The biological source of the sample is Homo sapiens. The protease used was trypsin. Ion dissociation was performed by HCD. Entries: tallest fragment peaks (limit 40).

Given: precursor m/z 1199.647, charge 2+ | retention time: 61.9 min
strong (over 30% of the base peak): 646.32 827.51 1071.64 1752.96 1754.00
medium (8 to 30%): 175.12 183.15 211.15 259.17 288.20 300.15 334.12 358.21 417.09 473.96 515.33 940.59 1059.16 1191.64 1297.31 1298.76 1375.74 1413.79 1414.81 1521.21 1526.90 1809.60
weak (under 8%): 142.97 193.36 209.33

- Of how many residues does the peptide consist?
  A total of 21 residues.

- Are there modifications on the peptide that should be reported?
  No reportable modification.

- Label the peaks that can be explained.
  175.12: y1+ +R, 288.20: y2+ +L, 515.33: y4+ +QV, 827.51: y7+ +QAI, 940.59: y8+ +I, 1071.64: y9+ +M, 1298.76: y11+ +NL, 1413.79: y12+ +D, 1526.90: y13+ +L, 1752.96: y15+ +PE, 211.15: b2+ +PL, 358.21: b3+ +F, 646.32: b6+ +SSN, 183.15: a2+

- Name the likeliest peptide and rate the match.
  PLFSSNPELDNLMIQAIQVLR
ID confidence: 0.99

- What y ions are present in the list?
  y1, y2, y4, y7, y8, y9, y11, y12, y13 and y15.

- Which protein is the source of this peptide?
  Homeobox protein Meis1 (MEIS1, O00470), residues 133 to 153 (other genes whose proteins hold it: 2).

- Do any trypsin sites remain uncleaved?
  None.

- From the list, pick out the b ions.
  b2, b3 and b6.